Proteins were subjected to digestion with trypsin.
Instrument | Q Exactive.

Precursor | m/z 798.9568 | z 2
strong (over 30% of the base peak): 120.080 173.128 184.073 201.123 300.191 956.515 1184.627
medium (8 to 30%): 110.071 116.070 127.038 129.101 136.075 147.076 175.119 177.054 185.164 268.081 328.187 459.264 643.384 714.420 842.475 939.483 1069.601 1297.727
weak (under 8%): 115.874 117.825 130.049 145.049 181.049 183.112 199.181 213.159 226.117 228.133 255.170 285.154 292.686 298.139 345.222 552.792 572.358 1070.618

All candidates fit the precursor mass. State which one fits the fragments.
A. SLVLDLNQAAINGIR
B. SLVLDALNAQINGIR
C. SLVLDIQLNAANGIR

Candidate A: SLVLDLNQAAINGIR. Matched b and y ions per candidate: 13 for A, 9 for B and 9 for C.

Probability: 99%
Fragment annotation:
mz,ion
175.119,y1
345.222,y3
459.264,y4
572.358,y5
643.384,y6
714.420,y7
842.475,y8
956.515,y9
1069.601,y10
1184.627,y11
1297.727,y12
201.123,b2
300.191,b3
939.483,y9-NH3
183.112,b2-H2O
173.128,a2
185.164,internal LV-CO
213.159,internal LV
228.133,internal LN
285.154,internal ING